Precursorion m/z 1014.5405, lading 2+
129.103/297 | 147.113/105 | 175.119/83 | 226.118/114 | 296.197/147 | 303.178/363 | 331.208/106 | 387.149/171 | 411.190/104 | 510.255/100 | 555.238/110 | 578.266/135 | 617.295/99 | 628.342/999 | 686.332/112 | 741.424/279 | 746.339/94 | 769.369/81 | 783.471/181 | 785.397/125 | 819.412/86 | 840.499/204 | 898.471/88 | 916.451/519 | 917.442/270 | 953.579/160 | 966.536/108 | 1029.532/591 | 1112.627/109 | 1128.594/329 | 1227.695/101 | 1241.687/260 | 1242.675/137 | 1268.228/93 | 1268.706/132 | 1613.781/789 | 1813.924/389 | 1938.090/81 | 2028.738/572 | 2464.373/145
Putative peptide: ITPSSDSVLVIGLENGDVGR
Reliability: 0.90
Modifications: none | Elemental formula: C86H146N24O32 | Calculated monoisotopic mass: 2027.0535 Da | Error: +6.4 ppm | Intensity explained: 33% | Bonds covered: 9 of 19 | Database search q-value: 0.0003 | Organism: Trypanosoma brucei | Measured neutral mass: 2027.066 Da | Residues the ladder does not order: I1-T2, P3-V8, G12-L13, N15-D17, V18-G19
Peak assignments: 175.12 (y1), 331.21 (y3), 387.15 (int. PSSD), 617.30 (y6), 746.34 (y7), 769.37 (b8-H2O), 898.47 (y18-H2O++), 916.45 (y9), 1029.53 (y10), 1112.63 (b11), 1128.59 (y11), 1241.69 (y12), 1813.92 (y18)

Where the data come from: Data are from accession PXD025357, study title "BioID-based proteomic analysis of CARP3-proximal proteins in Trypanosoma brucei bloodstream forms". The specimen is from Trypanosoma brucei. The study asks which proteins lie close to the flagellar tip protein CARP3, which is needed for social motility and tsetse fly salivary gland colonization in Trypanosoma brucei. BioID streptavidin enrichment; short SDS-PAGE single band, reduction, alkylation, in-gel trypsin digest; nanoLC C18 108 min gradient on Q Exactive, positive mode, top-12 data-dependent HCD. Recorded for this sample: material: cells; time: bloodstream form. Proteolysis: trypsin. The data come from Q Exactive. Fragments with a clear isotope pattern were recalculated as singly charged ions.